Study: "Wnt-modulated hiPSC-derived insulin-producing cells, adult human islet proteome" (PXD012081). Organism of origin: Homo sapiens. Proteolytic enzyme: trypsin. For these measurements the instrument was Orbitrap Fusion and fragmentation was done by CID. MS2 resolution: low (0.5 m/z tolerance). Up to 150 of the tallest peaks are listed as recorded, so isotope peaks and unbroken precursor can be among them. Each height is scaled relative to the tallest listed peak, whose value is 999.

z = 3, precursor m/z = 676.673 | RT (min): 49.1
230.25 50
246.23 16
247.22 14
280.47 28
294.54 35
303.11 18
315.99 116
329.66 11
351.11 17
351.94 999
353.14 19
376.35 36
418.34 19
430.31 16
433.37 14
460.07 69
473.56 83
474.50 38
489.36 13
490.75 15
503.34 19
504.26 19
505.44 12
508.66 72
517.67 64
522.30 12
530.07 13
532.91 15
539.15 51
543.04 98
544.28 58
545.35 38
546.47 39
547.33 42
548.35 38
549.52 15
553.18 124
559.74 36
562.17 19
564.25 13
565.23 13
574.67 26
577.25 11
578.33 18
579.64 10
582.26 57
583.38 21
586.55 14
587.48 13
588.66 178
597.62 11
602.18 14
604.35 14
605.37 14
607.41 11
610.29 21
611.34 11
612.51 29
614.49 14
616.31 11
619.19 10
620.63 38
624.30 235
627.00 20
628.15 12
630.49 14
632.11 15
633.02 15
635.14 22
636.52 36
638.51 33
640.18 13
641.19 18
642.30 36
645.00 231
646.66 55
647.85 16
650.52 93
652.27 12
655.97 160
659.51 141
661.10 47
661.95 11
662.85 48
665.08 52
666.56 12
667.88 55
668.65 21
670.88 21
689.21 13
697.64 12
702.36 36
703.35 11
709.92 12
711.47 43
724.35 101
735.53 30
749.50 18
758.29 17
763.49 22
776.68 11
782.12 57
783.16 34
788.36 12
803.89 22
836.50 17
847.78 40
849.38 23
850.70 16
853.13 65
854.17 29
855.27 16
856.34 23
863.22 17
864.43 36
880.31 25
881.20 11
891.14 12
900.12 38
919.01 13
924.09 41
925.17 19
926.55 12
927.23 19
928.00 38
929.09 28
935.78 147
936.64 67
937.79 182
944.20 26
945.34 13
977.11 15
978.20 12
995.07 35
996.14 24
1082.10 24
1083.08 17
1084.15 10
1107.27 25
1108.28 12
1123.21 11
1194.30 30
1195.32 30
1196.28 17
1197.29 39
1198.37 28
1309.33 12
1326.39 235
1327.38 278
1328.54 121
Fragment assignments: 351.94 b2++, 473.56 b4++, 553.18 b6++, 588.66 b7++, 624.30 b8++, 650.52 b9-H2O++, 659.51 b9++, 702.36 b2, 703.35 b2 iso1, 724.35 b10++, 782.12 y6, 783.16 y6 iso1, 803.89 b11++, 853.13 y7, 854.17 y7 iso1, 924.09 y8, 925.17 y8 iso1, 1326.39 y12
Best candidate: [TMT6plex]-K[TMT6plex]DPFSAAAAEC[Carbamidomethyl]SC[Carbamidomethyl]R
Estimated probability: 99%
PTMs: a TMT 6/10/11-plex tag on the N-terminus, a TMT 6/10/11-plex tag on K1, carbamidomethylation on C11 and carbamidomethylation on C13 | Molecular formula: C79[13C]8H140N22[15N]2O27S2 | Matched intensity: 37% | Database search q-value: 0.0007 | Measured neutral mass: 2026.997 Da | Stretches of unproven order: K1-D2, P3-F4, S5-A6, S12-R14